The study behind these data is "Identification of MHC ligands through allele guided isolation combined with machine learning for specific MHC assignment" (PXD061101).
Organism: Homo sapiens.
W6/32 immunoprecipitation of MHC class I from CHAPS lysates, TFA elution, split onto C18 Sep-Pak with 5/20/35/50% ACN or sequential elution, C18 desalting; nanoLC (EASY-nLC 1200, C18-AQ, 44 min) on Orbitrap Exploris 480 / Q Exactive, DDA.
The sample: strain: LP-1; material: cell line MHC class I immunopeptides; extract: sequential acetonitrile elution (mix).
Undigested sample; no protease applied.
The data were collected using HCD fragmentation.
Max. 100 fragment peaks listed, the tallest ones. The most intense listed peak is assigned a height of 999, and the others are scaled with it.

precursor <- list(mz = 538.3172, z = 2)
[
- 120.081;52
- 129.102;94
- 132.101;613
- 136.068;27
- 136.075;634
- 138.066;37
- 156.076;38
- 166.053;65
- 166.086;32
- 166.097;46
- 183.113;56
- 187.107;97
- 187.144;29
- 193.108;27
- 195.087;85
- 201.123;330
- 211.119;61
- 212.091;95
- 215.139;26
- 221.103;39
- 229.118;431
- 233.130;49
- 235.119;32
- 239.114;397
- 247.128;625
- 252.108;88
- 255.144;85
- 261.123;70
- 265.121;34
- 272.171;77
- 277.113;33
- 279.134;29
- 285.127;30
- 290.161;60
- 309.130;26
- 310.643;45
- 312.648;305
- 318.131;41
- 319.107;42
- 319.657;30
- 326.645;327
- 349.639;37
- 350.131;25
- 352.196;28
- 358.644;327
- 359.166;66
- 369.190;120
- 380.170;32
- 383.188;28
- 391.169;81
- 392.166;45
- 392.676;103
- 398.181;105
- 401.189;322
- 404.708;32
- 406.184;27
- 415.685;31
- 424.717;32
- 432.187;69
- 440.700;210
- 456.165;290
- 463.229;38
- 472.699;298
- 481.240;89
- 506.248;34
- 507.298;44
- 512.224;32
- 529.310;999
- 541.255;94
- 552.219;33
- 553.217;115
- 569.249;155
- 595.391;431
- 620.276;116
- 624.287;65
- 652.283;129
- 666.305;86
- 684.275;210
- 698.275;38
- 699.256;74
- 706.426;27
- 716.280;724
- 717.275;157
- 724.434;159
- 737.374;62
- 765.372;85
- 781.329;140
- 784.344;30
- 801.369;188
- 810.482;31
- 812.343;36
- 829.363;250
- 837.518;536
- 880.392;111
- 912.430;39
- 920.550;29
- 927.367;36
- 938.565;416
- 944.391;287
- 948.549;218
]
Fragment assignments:
272.171	y2 +PR
595.391	y5 +PLI
724.434	y6 +E
837.518	y7 +L
938.565	y8 +T
239.114	b2 +HT
352.196	b3 +L
481.240	b4 +E
255.144	y2-17
706.426	y6-18
920.550	y8-18
221.103	b2-18
463.229	b4-18
211.119	a2
529.310	parent-18^2+
Suggested sequence: HTLEPLIPR (almost certain, 99%)
Chemical formula: C49H82N14O13 | Precursor error: +1.2 ppm | Explained intensity: 24% | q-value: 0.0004 | Source protein: Scaffold protein ILK (ILK, Q13418) | Residues: 309-317 | Taxon: Homo sapiens | Order taken from the database: P5-I7, P8-R9